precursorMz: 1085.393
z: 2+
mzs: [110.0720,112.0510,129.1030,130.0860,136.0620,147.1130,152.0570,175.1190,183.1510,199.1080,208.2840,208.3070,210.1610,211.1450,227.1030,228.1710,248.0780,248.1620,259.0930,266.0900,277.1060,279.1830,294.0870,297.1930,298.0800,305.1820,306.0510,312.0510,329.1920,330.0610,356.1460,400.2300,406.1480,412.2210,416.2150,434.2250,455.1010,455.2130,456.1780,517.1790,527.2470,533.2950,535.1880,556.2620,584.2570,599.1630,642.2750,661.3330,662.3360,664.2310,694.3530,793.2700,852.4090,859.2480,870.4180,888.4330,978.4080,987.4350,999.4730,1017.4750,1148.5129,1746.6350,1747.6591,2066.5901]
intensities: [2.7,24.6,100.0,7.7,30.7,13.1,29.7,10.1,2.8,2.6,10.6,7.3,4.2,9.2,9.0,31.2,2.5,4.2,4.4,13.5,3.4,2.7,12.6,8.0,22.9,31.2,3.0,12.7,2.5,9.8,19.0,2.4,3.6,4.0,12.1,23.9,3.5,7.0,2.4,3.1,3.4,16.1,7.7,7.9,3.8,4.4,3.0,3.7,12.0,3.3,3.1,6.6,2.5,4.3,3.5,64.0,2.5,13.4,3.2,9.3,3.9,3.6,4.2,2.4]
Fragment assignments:
ion	m/z
y1-H2O	129.1030
y1-NH3	130.0860
y1	147.1130
b2-H2O	210.1610
b2-NH3	211.1450
b2	228.1710
y2	248.1620
b3-H3PO4	297.1930
y3	305.1820
int EPE	356.1460
b4-H3PO4	412.2210
y4-H2O	416.2150
y4	434.2250
int PEEV	455.2130
b5-H3PO4	527.2470
y5	533.2950
int PEEVE	584.2570
b6-H3PO4	642.2750
y6	662.3360
y8-H2O	870.4180
y8	888.4330
y9-H2O	999.4730
y9	1017.4750
y10	1148.5129
Candidate peptides:
- VKS(+79.97)DDDS(+79.97)DMEPEEVEGTK 99%
Theoretical neutral mass: 2168.7746 Da
Intensity explained: 57%
Backbone bonds with an ion: 10 of 17
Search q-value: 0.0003
From protein: SWIB/MDM2 domain-containing protein (NCU02204, Q7S468)
Residues: 161-178
Observed mass: 2168.771 Da

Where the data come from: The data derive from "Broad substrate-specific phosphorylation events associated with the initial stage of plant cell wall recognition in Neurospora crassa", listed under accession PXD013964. The biological source of the sample is Neurospora crassa. Recorded for this sample: strain: FGSC 2489; genotype: wild type; medium: Vogel's salts, pre-grown on 2% sucrose; treatment: D-galacturonic acid + L-rhamnose; dose: 1 mM each; time: 2 minute; extract: IMAC phosphopeptide enrichment. Proteins were subjected to digestion with trypsin. Analysis was carried out on Q Exactive.